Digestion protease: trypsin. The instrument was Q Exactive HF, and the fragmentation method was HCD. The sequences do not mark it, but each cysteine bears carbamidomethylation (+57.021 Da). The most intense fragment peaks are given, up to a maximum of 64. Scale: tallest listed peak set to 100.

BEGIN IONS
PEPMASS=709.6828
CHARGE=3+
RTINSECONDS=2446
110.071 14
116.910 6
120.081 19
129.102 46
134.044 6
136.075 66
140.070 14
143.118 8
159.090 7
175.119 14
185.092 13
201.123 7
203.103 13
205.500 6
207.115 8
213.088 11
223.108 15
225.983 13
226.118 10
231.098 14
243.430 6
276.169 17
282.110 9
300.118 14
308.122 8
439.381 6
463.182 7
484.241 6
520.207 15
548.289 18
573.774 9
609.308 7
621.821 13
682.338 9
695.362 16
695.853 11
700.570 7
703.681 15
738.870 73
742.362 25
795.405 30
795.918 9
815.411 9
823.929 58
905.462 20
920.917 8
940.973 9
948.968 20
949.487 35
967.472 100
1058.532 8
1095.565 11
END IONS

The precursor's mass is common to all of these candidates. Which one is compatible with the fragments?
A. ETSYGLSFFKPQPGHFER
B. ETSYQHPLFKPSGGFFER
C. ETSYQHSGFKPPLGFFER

A - ETSYGLSFFKPQPGHFER.

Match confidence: confident
Fragment assignments: 110.071 (imm H), 120.081 (imm F), 136.075 (imm Y), 175.119 (y_1), 201.123 (int LS), 203.103 (a_2), 213.088 (b_2-H2O), 226.118 (y_3++), 231.098 (b_2), 276.169 (int FK), 300.118 (b_3-H2O), 308.122 (int SYG), 463.182 (b_4-H2O), 484.241 (y_8++), 520.207 (b_5-H2O), 548.289 (y_9++), 621.821 (y_10++), 695.362 (y_11++), 703.681 (precursor-H2O+++), 738.870 (y_12++), 742.362 (y_6), 795.405 (y_13++), 815.411 (y_14-NH3++), 823.929 (y_14++), 905.462 (y_15++), 948.968 (y_16++), 967.472 (y_8), 1095.565 (y_9)